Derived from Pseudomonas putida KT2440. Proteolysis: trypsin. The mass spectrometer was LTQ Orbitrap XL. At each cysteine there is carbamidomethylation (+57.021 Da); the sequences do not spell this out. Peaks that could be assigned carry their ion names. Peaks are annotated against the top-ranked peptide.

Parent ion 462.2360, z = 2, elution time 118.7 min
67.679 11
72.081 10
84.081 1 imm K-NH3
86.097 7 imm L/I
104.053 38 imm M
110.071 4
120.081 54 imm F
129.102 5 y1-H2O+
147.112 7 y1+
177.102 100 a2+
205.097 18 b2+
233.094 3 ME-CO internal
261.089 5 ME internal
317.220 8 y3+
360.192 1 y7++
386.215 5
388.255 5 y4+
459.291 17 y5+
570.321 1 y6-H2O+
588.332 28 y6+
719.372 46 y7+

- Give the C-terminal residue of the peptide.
  Lysine, i.e. K.

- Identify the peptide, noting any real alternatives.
  GFMEAAGLK
Match confidence: 99%
Other candidates: -

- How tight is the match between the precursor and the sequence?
  theoretical_mz=462.2364; error=-0.9 ppm.

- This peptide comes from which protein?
  Beta-ketoacyl-acyl-carrier-protein synthase I (PP_4379, Q88ES4), residues 126 to 134.

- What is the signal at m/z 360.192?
  The identity of the m/z 360.192 peak is y7++: the last 7 residues (MEAAGLK), charge 2+.